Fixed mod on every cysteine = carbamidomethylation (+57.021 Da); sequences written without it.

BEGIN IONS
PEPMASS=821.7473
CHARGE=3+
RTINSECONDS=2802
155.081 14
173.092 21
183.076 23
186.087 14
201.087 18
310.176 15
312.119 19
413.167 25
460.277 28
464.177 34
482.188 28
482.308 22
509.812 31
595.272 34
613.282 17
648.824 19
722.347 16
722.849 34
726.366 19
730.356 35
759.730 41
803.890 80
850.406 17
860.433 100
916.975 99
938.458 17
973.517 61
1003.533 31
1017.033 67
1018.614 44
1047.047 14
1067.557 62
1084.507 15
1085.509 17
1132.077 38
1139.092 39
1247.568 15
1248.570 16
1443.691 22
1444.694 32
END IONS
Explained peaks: 310.18 (y2 +YK), 938.46 (y9), 648.82 (y12++ +TEK), 730.36 (y13++ +Y), 803.89 (y14++ +F), 860.43 (y15++ +L), 916.98 (y16++ +L), 973.52 (y17++ +L), 1017.03 (y18++ +S), 1067.56 (y19++ +T), 1132.08 (y20++ +E), 201.09 (b2 +EA), 183.08 (b2-H2O), 312.12 (b3-H2O), 413.17 (b4-H2O), 613.28 (b6-H2O), 726.37 (b7-H2O), 173.09 (a2)
Best match: EAETSLLLFYTEKGNDVGSVYK
Assignment confidence: 0.99
Chemical formula: C111H171N25O38; Precursor error: -0.7 ppm; Share of listed intensity explained: 57%; Cleavages seen: 11 of 21; Neutral mass: 2462.220 Da

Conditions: The sample: run type: standard. Dissociation method: HCD. Source: synthetic peptides.